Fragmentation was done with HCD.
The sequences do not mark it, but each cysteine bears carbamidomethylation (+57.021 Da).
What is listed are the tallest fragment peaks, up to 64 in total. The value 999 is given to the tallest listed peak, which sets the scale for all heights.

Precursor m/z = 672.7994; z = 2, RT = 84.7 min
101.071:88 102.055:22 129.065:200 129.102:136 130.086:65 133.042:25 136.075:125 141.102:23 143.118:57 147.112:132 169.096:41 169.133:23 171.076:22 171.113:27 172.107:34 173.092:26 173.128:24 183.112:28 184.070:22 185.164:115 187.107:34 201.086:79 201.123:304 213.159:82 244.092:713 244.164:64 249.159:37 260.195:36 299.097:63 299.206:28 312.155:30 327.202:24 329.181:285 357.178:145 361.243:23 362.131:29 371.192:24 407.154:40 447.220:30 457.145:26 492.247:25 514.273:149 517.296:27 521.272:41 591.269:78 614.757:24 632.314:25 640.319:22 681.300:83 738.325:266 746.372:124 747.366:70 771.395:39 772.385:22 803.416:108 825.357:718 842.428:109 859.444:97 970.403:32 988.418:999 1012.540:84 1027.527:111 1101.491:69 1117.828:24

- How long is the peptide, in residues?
  12 residues long.

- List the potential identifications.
  GADIYSGCCTLK
P(correct): 99%

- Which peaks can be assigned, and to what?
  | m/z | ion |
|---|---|
| 101.071 | a_2 |
| 129.065 | b_2 |
| 129.102 | y_1-H2O |
| 130.086 | y_1-NH3 |
| 133.042 | imm(C(cam)) |
| 136.075 | imm(Y) |
| 147.112 | y_1 |
| 244.092 | b_3 |
| 260.195 | y_2 |
| 329.181 | a_4 |
| 357.178 | b_4 |
| 361.243 | y_3 |
| 521.272 | y_4 |
| 681.300 | y_5 |
| 738.325 | y_6 |
| 825.357 | y_7 |
| 970.403 | y_8-H2O |
| 988.418 | y_8 |

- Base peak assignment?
  It is y_8 at m/z 988.418: the last 8 residues (YSGCCTLK), charge 1+.

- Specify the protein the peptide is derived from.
  Heterogeneous nuclear ribonucleoprotein L (HNRNPL, P14866), residues 253 to 264.